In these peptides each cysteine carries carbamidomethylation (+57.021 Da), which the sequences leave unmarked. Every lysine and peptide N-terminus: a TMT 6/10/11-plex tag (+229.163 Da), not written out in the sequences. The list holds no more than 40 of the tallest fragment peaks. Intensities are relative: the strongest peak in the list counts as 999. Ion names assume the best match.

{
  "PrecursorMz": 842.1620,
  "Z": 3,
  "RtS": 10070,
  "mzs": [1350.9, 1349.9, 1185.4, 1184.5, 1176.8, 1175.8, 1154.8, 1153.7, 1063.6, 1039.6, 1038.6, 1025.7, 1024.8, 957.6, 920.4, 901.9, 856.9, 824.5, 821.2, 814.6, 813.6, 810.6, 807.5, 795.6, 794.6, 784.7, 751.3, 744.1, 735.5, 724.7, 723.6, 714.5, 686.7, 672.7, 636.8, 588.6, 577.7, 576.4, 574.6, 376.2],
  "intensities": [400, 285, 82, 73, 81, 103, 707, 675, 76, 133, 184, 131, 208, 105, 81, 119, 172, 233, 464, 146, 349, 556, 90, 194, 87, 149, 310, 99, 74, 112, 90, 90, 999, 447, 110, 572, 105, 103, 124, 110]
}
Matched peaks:
376.2	y1
576.4	y3
577.7	y8(2+)
588.6	b10(2+)
636.8	b11(2+)
686.7	b12(2+)
714.5	b5
723.6	y4
744.1	y11(2+)
784.7	b14(2+)
794.6	y5
795.6	b6-H2O
813.6	b6
814.6	b6 13C
856.9	y14(2+) or b15-H2O(2+)
901.9	b16(2+)
957.6	y6
1038.6	b9
1039.6	b9 13C
1063.6	y18(2+)
1153.7	y8
1175.8	b10
1176.8	b10 13C
1349.9	y10
Top candidate: AVVQSVPGAHPVPVYAFSIK
How sure: 99%
PTMs: only the fixed ones
Formula: C114[13C]8H192N26[15N]2O29
Precursor error: +0.9 ppm
Intensity explained: 56%
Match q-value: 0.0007
Protein: Protein PML (PML, P29590)
Protein positions: 441-460
Taxon: Homo sapiens
Termini: one end was not made by the enzyme
Residues the ladder does not order: A1-V2, V3-S5, P7-A9, P13-V14, S18-I19

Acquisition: Species sampled: Homo sapiens. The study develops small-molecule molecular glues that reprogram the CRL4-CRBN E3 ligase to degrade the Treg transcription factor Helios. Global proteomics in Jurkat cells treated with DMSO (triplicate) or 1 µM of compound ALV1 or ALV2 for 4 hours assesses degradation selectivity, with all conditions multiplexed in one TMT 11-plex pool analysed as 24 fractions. Experimental condition: run type: fraction series; strain: Jurkat; material: cells; health: T-cell acute lymphoblastic leukemia cell line; time: 4 hours; tmt channels: vehicle (DMSO) x3, ALV1 1 µM, ALV2 1 µM; fraction: 14. The proteins were cleaved with trypsin. The instrument was Orbitrap Fusion Lumos, and the fragmentation method was CID. Fragments were measured at unit resolution, so match them within 0.5 m/z.